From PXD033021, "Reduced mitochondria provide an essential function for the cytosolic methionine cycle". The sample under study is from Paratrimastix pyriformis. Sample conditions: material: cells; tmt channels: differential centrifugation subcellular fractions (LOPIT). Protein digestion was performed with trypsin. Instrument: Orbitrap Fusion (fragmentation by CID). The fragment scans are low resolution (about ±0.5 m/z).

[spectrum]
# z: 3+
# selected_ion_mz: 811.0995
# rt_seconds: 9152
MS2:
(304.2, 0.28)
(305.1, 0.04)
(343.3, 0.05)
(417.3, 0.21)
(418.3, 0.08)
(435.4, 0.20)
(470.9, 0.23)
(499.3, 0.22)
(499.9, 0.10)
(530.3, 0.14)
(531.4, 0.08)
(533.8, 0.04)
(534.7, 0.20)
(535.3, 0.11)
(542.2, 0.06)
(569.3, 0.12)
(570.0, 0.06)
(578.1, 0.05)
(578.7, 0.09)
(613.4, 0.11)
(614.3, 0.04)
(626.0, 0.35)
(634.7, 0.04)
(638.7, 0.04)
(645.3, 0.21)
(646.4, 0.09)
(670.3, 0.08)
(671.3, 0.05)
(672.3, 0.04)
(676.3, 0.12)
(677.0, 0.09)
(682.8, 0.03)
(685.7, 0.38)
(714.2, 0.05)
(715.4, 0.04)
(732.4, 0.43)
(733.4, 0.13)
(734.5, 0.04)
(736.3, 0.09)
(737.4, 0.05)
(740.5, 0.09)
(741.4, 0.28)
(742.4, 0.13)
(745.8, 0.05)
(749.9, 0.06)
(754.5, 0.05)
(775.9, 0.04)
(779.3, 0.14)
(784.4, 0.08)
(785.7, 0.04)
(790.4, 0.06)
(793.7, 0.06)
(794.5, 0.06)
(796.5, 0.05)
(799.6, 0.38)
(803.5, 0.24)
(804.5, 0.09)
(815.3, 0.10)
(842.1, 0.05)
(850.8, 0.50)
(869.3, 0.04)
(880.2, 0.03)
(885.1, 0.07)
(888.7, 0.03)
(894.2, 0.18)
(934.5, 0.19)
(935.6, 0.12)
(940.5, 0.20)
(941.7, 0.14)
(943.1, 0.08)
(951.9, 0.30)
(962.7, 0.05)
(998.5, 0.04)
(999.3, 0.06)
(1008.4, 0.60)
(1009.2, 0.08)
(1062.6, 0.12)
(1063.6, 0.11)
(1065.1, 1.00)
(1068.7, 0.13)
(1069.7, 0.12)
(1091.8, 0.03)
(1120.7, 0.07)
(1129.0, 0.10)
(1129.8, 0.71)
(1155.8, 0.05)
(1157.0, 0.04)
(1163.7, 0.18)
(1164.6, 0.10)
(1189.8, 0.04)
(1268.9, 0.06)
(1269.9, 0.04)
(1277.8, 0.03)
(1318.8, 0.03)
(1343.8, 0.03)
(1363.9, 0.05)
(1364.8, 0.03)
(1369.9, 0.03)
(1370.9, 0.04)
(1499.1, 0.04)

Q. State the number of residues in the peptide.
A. Residues: 24.

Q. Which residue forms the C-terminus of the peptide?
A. Arginine, written R.

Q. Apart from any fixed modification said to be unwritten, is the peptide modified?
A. Yes, it bears a TMT 6/10/11-plex tag on the N-terminus.

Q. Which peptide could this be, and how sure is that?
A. (tmt)-LGAAAGAAGAGASLTQMASDLLER
Certainty: 99%

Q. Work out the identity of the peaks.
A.
m/z 304.2: y2
m/z 343.3: b1
m/z 417.3: y3
m/z 418.3: y3 isotope
m/z 435.4: b9 2+
m/z 470.9: b10 2+
m/z 499.3: b11 2+
m/z 530.3: y4
m/z 534.7: b12 2+
m/z 569.3: b13-H2O 2+
m/z 578.7: b13 2+
m/z 613.4: b5
m/z 614.3: b5 isotope
m/z 626.0: b14-H2O 2+
m/z 645.3: y5
m/z 646.4: y5 isotope
m/z 670.3: b6
m/z 671.3: b6 isotope
m/z 676.3: b15-H2O 2+
m/z 685.7: b15 2+
m/z 732.4: y6
m/z 733.4: y6 isotope
m/z 740.5: b16-H2O 2+
m/z 741.4: b7
m/z 742.4: b7 isotope
m/z 784.4: a8
m/z 794.5: b8-H2O
m/z 803.5: y7
m/z 804.5: y7 isotope
m/z 815.3: b17 2+
m/z 850.8: b18 2+
m/z 894.2: b19 2+
m/z 934.5: y8
m/z 935.6: y8 isotope
m/z 940.5: b10
m/z 941.7: b10 isotope
m/z 951.9: b20 2+
m/z 1008.4: b21 2+
m/z 1062.6: y9
m/z 1065.1: b22 2+
m/z 1068.7: b12
m/z 1129.0: b23 2+
m/z 1163.7: y10
m/z 1164.6: y10 isotope
m/z 1268.9: b14
m/z 1269.9: b14 isotope
m/z 1369.9: b15
m/z 1370.9: b15 isotope

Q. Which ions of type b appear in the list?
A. b1, b5, b6, b7, b9, b10, b11, b12, b13, b14, b15, b17, b18, b19, b20, b21, b22 and b23.

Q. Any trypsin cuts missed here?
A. Count: 0.

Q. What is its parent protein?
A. Dynein-1-beta heavy chain (PAPYR_7517, A0ABQ8UCW4), residues 751 to 774.

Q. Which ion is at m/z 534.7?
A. Ion: b12 2+. m/z: 534.7. Corresponds to the first 12 residues (LGAAAGAAGAGA), charge 2+.